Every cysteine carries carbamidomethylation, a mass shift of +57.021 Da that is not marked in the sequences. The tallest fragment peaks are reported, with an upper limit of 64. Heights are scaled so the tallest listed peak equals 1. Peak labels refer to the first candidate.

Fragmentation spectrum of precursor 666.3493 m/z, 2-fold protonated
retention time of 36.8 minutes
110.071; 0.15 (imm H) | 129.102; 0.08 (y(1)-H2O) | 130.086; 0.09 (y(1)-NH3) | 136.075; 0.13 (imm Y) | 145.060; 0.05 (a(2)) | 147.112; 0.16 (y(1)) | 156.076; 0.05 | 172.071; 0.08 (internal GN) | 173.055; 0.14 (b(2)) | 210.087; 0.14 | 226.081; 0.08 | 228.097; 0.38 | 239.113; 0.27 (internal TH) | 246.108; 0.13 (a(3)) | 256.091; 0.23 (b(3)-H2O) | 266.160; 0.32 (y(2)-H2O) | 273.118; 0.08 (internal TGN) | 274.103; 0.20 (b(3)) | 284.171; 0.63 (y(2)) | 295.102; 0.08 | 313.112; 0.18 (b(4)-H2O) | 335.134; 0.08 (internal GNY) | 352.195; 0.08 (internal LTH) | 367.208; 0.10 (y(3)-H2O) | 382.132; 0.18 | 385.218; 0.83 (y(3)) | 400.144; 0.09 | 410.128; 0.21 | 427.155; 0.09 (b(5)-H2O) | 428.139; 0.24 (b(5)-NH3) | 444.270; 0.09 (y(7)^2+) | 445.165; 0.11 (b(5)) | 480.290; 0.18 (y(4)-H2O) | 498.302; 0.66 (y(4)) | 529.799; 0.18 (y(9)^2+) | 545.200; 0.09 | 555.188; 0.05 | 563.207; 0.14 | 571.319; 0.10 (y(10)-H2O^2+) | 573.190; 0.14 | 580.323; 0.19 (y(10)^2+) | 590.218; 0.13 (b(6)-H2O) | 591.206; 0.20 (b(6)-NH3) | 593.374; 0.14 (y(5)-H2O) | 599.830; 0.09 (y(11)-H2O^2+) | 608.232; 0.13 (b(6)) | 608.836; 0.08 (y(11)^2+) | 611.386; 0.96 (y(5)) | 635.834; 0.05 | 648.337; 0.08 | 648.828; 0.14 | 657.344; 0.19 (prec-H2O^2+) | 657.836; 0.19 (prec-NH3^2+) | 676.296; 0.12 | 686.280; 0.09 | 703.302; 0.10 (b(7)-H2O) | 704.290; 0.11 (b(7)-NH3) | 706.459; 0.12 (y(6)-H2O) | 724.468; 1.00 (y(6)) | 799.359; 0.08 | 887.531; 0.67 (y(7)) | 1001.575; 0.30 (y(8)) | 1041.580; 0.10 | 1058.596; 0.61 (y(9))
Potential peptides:
1) DGTGNYLLLTHK (prob. 99%)
Modified residues: none; Formula: C59H94N16O19; Monoisotopic mass: 1330.6881 Da; Cleavages seen: 11 of 11; Source protein: ATP-dependent RNA helicase homolog DQX1 (DQX1, Q8TE96); Observed mass: 1330.684 Da

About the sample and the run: The sample is from Homo sapiens. Fragmented by HCD.